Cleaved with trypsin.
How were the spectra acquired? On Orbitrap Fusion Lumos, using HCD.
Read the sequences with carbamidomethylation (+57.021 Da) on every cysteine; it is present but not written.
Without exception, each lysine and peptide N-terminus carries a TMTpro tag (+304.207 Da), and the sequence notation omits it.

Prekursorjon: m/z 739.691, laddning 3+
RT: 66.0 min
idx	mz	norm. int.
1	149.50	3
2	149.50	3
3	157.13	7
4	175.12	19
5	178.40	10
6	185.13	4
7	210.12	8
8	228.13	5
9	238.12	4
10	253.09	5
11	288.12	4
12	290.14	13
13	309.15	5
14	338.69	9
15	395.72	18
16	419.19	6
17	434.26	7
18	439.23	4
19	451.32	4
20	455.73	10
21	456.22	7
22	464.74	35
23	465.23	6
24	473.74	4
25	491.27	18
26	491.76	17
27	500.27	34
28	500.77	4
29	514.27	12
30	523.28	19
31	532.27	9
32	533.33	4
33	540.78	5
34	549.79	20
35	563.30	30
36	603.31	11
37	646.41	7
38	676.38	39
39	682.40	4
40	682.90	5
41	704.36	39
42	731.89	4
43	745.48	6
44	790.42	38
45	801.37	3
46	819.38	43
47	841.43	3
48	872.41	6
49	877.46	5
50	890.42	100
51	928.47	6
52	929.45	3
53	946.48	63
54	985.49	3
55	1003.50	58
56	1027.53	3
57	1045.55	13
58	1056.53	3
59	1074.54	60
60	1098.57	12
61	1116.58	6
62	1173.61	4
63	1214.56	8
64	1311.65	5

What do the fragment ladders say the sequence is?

The precursor m/z of 739.691 at charge 3+ translates to a neutral mass of 2216.051 Da.

y ions: C-terminus first, starting mass water plus a proton (19.018):
y1 175.12: +156.10 = R
y2 290.14: +115.02 = D
y3 419.19: +129.05 = E
y4 532.27: +113.08 = L/I
y5 603.31: +71.04 = A
y6 704.36: +101.05 = T
y7 819.38: +115.02 = D
y8 890.42: +71.04 = A
y9 1003.50: +113.08 = L/I
y10 1074.54: +71.04 = A
y11 1173.61: +99.07 = V
From the last y ion up to MH+: 1043.45 = an unassigned stretch

Take a proton (1.007) as the start and read the b series from the N-terminus:
b1 434.26: +433.25 = E with the terminal +304.21
b2 563.30: +129.04 = E
b3 676.38: +113.08 = L/I
b4 790.42: +114.04 = N
b5 877.46: +87.04 = S
b? 1214.56: +337.10 = an unassigned stretch

Given the precursor mass, the b ion at 877.46 and the y ion at 1173.61 break bonds that are 167.00 apart: S(+79.97)

The assignment is EELNSS[Phospho]VAIADTALEDR, and calculation gives its mass as 2216.053 Da. Telling L from I takes more than these masses.

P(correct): 0.99
Ions assigned: 157.13 AI-CO internal, 175.12 y1, 185.13 AI internal, 228.13 LN internal, 288.12 ADT internal, 290.14 y2, 419.19 y3, 434.26 b1, 532.27 y4, 563.30 b2, 603.31 y5, 676.38 b3, 704.36 y6, 790.42 b4, 801.37 y7-H2O, 819.38 y7, 872.41 y8-H2O, 877.46 b5, 890.42 y8, 946.48 b6-H3PO4, 985.49 y9-H2O, 1003.50 y9, 1045.55 b7-H3PO4, 1056.53 y10-H2O, 1074.54 y10, 1116.58 b8-H3PO4, 1173.61 y11, 1214.56 b8